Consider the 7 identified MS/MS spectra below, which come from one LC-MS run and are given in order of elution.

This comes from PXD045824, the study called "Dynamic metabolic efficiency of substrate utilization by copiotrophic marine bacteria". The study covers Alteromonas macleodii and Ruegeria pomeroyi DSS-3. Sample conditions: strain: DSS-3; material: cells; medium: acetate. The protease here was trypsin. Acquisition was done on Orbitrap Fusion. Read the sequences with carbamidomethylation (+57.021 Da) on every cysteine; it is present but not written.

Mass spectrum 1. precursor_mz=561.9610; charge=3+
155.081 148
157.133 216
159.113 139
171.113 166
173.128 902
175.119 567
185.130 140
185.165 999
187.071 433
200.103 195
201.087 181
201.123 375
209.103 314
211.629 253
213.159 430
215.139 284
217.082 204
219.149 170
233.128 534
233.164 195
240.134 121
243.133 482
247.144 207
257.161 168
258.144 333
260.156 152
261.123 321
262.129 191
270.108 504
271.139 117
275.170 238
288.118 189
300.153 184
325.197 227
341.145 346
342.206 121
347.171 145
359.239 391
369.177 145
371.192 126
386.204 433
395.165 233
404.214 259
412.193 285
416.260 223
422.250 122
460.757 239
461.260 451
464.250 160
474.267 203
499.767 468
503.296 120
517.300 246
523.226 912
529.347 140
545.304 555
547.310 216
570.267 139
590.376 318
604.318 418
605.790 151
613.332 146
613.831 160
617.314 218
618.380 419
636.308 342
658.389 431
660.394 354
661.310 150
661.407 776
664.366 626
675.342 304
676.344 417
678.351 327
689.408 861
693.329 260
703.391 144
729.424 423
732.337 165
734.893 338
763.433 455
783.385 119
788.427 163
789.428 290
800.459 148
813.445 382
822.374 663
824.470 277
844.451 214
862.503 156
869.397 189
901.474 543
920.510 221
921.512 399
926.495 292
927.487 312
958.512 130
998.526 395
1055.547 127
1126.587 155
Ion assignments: 275.170 y2 +QK, 404.214 y3 +E, 517.300 y4 +I, 664.366 y5 +F, 763.433 y6 +V, 862.503 y7 +V, 209.103 b2 +HA, 395.165 b4 +AD, 523.226 b5 +Q, 636.308 b6 +L, 693.329 b7 +G, 347.171 b7 2+, 822.374 b8 +E, 257.161 y2-H2O, 258.144 y2-NH3, 386.204 y3-H2O, 262.129 b3-H2O
ID: HAADQLGEVVFIEQK [99%]
Mods: none | Calculated mass: 1682.8628 Da | Backbone bonds with an ion: 11 of 14 | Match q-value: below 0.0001

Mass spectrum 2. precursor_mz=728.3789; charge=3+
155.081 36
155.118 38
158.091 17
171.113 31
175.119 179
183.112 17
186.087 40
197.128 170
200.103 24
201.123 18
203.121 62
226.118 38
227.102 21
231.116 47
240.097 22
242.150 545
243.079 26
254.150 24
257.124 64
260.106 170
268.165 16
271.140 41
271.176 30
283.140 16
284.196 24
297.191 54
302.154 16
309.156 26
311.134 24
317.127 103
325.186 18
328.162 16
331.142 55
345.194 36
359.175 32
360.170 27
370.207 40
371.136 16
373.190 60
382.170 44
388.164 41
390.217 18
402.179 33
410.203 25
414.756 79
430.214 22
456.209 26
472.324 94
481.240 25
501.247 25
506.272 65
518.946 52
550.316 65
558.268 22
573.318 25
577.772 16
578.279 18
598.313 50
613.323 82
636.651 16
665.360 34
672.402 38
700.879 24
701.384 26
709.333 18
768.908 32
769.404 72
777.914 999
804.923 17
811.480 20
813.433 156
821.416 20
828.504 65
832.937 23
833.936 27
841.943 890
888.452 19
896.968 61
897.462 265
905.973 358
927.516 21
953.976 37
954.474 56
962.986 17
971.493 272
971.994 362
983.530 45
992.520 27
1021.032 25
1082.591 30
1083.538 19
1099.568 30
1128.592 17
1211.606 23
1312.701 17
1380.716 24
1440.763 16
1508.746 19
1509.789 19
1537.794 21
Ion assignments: 175.119 y1 +R, 472.324 y4 +AIL, 672.402 y6 +AE, 828.504 y7 +R, 414.756 y7 2+, 550.316 y10 2+ +VGD, 665.360 y12 2+ +TE, 700.879 y13 2+ +A, 777.914 y15 2+ +PG, 813.433 y16 2+ +A, 841.943 y17 2+ +G, 905.973 y18 2+ +Q, 971.493 y19 2+ +M, 1021.032 y20 2+ +V, 242.150 b3 +AAV, 373.190 b4 +M, 501.247 b5 +Q, 558.268 b6 +G, 158.091 y1-NH3, 271.176 y2-NH3, 811.480 y7-NH3, 983.530 y9-NH3, 1082.591 y10-NH3, 1537.794 y15-NH3, 768.908 y15-H2O 2+, 769.404 y15-NH3 2+, 804.923 y16-NH3 2+, 832.937 y17-H2O 2+, 896.968 y18-H2O 2+, 897.462 y18-NH3 2+, 962.986 y19-NH3 2+, 709.333 b8-NH3, 345.194 a4, 155.081 int PG, 171.113 int AV, 186.087 int QG, 203.121 int VM-CO, 226.118 int GAP, 231.116 int VM, 257.124 int QGA, 260.106 int MQ, 283.140 int GAPG, 302.154 int AVM, 317.127 int MQG, 359.175 int VMQ, 388.164 int MQGA, 430.214 int AVMQ, 456.209 int PGATE, 701.384 y13 2+ M+1, 971.994 y19 2+ M+1
ID: AAVMQGAPGATEVGDRAEAILR [99%]
Mods: none | Calculated mass: 2182.1165 Da | Backbone bonds with an ion: 13 of 21 | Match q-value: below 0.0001

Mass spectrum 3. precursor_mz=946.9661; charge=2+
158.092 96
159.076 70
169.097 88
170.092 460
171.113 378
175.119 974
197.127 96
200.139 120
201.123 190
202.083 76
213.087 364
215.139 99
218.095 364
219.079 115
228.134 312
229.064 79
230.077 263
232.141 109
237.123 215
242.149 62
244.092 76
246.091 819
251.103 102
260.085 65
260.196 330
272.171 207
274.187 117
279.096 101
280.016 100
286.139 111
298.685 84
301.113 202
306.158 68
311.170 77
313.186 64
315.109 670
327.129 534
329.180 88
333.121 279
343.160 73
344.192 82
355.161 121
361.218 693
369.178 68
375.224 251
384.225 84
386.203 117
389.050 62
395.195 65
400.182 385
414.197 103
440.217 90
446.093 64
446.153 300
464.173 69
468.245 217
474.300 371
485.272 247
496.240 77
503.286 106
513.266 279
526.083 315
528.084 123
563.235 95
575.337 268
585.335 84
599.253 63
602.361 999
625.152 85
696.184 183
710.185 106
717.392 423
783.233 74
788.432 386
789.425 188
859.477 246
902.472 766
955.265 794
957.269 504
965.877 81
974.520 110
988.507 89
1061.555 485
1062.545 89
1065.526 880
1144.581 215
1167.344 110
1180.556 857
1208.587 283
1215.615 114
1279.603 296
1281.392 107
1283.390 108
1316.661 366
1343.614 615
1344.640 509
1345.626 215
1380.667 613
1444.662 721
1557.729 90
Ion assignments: 260.196 y2 +LK, 375.224 y3 +D, 575.337 y5 +TV, 859.477 y8 +GNL, 974.520 y9 +D, 1061.555 y10 +S, 1208.587 y11 +M(ox), 1279.603 y12 +A, 1380.667 y13 +T, 171.113 b2 +VA, 286.139 b3 +D, 400.182 b4 +N, 513.266 b5 +I, 1144.581 y11-CH4SO, 1215.615 y12-CH4SO, 1316.661 y13-CH4SO, 496.240 b5-NH3, 485.272 a5
ID: VADNITAM(ox)SDGNLTVDLK [99%]
Mods: oxidation on M8 | Calculated mass: 1891.9197 Da | Backbone bonds with an ion: 12 of 17 | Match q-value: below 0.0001

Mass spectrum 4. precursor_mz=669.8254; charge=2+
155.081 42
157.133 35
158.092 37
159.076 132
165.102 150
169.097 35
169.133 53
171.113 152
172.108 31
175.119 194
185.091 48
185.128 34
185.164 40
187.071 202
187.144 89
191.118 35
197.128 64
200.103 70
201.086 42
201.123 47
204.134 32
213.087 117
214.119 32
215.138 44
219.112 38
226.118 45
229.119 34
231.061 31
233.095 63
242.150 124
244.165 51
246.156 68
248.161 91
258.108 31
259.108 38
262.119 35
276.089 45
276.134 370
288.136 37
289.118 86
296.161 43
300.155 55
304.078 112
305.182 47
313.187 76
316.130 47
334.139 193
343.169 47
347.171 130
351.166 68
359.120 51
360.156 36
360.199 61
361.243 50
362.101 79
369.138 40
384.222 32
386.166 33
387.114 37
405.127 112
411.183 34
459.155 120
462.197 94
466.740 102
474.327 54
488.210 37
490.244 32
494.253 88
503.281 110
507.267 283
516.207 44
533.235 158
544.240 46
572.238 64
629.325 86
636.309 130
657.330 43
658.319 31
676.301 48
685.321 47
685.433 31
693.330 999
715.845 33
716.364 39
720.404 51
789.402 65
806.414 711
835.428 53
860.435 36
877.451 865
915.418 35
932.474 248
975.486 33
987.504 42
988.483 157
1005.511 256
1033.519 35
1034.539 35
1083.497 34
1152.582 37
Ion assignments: 175.119 y1 +R, 246.156 y2 +A, 360.199 y3 +N, 507.267 y4 +F, 636.309 y5 +E, 693.330 y6 +G, 347.171 y6 2+, 806.414 y7 +L, 877.451 y8 +A, 1005.511 y9 +Q, 1152.582 y10 +F, 187.071 b2 +DA, 334.139 b3 +F, 462.197 b4 +Q, 533.235 b5 +A, 158.092 y1-NH3, 343.169 y3-NH3, 490.244 y4-NH3, 676.301 y6-NH3, 987.504 y9-H2O, 988.483 y9-NH3, 494.253 y9-H2O 2+, 316.130 b3-H2O, 516.207 b5-NH3, 159.076 a2, 157.133 int AL-CO, 171.113 int LG, 172.108 int QA-CO, 185.128 int AL, 191.118 int AF-CO, 200.103 int QA, 219.112 int AF, 242.150 int ALG, 262.119 int FN, 276.134 int FQ, 300.155 int LGE, 313.187 int QAL
ID: DAFQALGEFNAR [99%]
Mods: none | Calculated mass: 1337.6364 Da | Backbone bonds with an ion: 10 of 11 | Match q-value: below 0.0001

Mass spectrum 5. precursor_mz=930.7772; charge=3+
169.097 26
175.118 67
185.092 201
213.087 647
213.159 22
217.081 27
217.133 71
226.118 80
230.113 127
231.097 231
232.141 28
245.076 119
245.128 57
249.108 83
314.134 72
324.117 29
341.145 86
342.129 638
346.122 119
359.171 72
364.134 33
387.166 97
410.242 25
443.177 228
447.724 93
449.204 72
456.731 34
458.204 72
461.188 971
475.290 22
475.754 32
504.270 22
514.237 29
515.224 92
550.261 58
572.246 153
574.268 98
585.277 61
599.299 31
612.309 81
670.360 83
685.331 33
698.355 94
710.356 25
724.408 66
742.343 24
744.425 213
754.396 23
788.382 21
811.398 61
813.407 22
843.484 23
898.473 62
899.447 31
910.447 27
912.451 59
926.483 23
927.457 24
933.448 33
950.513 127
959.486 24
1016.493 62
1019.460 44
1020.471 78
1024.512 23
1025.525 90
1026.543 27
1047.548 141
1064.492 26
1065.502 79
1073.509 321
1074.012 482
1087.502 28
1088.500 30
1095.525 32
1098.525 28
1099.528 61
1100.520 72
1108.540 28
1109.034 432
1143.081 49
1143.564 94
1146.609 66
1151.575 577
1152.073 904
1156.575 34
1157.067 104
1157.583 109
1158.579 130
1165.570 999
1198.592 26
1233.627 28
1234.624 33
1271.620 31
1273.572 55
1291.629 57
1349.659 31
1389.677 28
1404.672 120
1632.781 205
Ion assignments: 249.108 y2 +ET, 364.134 y3 +D, 461.188 y4 +P, 574.268 y5 +L, 1087.502 y10, 1273.572 y12 +DA, 612.309 b6, 811.398 b8 +AQ, 912.451 b9 +T, 456.731 b9 2+, 1025.525 b10 +L, 1404.672 b13 +YTD, 1632.781 b15 +LD, 1073.509 b20 2+, 1109.034 b21 2+ +A, 1165.570 b22 2+ +L, 1271.620 b24 2+ +PD, 231.097 y2-H2O, 346.122 y3-H2O, 443.177 y4-H2O, 742.343 y14-H2O 2+, 447.724 b9-H2O 2+, 504.270 b10-H2O 2+, 1064.492 b20-H2O 2+, 1100.520 b21-NH3 2+, 1156.575 b22-H2O 2+, 1157.067 b22-NH3 2+, 226.118 int GPA, 324.117 int PDE-H2O, 342.129 int PDE, 1074.012 b20 2+ M+1, 1088.500 y10 M+1
ID: RGPATEAQTLYTDLDAGRNDALPDET [99%]
Mods: none | Calculated mass: 2789.3104 Da | Backbone bonds with an ion: 13 of 25 | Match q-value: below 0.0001

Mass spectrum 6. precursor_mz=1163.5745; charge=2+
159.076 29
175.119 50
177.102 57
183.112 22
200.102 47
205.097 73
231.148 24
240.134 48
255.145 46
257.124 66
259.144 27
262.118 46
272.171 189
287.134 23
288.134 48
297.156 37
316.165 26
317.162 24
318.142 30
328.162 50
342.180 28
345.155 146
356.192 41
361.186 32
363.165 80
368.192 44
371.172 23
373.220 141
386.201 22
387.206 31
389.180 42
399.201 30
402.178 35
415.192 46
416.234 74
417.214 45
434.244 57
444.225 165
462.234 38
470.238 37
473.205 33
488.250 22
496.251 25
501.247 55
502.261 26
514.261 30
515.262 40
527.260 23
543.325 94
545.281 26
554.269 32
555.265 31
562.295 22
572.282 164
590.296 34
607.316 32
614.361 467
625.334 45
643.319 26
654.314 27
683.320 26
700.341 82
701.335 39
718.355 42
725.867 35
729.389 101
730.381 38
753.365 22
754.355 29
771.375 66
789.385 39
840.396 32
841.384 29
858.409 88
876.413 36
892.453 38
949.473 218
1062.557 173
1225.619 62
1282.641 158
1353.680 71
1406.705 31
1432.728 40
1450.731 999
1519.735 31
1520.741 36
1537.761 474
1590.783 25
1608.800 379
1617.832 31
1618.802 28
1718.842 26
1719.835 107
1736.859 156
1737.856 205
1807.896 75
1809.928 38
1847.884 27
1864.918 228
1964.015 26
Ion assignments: 175.119 y1 +R, 272.171 y2 +P, 373.220 y3 +T, 543.325 y5 +GL, 614.361 y6 +A, 729.389 y7 +D, 892.453 y8 +Y, 949.473 y9 +G, 1062.557 y10 +L, 1225.619 y11 +Y, 1282.641 y12 +G, 1353.680 y13 +A, 1450.731 y14 +P, 725.867 y14 2+, 1537.761 y15 +S, 1608.800 y16 +A, 1736.859 y17 +Q, 1807.896 y18 +A, 1864.918 y19 +G, 205.097 b2 +GF, 262.118 b3 +G, 363.165 b4 +T, 462.234 b5 +V, 590.296 b7 +GA, 718.355 b8 +Q, 789.385 b9 +A, 876.413 b10 +S, 255.145 y2-NH3, 356.192 y3-NH3, 1432.728 y14-H2O, 1520.741 y15-NH3, 1590.783 y16-H2O, 1718.842 y17-H2O, 1719.835 y17-NH3, 1847.884 y19-NH3, 345.155 b4-H2O, 444.225 b5-H2O, 501.247 b6-H2O, 572.282 b7-H2O, 700.341 b8-H2O, 771.375 b9-H2O, 858.409 b10-H2O, 177.102 a2, 562.295 a7, 159.076 int GT, 200.102 int AQ, 257.124 int GAQ, 287.134 int QAS, 328.162 int GAQA, 389.180 int PAGY, 1737.856 y17 M+1
ID: GFGTVGAQASPAGYLGYDAGLTPR [99%]
Mods: none | Calculated mass: 2325.1390 Da | Backbone bonds with an ion: 21 of 23 | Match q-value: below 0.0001

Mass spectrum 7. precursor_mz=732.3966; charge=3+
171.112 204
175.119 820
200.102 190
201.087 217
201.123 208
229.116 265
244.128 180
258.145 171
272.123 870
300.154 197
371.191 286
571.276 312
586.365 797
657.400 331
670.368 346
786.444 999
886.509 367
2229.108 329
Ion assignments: 175.119 y1 +R, 586.365 y6, 657.400 y7 +A, 786.444 y8 +E, 272.123 b3 +DGV, 371.191 b4 +V, 571.276 b6 +AE, 244.128 a3, 171.112 int VA, 200.102 int AQ, 201.087 int AE, 201.123 int EV-CO, 229.116 int EV, 300.154 int VAE
ID: DGVVAEVLAEAGAQVEAGAALVR [90%]
Mods: none | Calculated mass: 2194.1594 Da | Backbone bonds with an ion: 7 of 22 | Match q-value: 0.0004